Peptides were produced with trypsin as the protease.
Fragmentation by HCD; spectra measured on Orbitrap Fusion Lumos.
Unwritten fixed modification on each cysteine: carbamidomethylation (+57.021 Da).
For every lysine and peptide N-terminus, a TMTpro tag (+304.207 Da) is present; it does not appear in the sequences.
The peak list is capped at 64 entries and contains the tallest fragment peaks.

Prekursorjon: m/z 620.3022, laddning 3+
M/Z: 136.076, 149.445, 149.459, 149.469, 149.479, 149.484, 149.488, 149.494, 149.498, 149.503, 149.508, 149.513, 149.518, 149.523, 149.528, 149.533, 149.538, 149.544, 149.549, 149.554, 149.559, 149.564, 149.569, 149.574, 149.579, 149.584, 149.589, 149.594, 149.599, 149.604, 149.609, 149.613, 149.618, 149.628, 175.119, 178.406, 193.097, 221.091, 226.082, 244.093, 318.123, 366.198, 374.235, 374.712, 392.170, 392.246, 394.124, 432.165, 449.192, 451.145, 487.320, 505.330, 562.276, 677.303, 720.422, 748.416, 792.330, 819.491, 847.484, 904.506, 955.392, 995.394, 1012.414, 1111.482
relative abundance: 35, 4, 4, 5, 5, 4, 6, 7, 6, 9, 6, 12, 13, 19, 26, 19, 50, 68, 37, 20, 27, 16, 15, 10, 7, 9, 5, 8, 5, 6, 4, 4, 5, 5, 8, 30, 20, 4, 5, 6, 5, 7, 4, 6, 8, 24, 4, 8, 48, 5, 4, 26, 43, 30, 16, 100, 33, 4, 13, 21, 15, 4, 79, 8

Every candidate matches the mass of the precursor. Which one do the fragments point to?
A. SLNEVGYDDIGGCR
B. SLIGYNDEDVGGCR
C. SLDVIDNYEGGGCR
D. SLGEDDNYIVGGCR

Candidate A.

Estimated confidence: very strong
Explained peaks: imm Y = 136.076, y1 = 175.119, int(GY-CO) = 193.097, int(GY) = 221.091, int(NE-H2O) = 226.082, int(NE) = 244.093, y2-NH3 = 318.123, y3 = 392.170, b1 = 392.246, int(YDD) = 394.124, y4-NH3 = 432.165, y4 = 449.192, int(GYDD) = 451.145, b2-H2O = 487.320, b2 = 505.330, y5 = 562.276, y6 = 677.303, a4 = 720.422, b4 = 748.416, y7 = 792.330, a5 = 819.491, b5 = 847.484, b6 = 904.506, y8 = 955.392, y9-NH3 = 995.394, y9 = 1012.414, y10 = 1111.482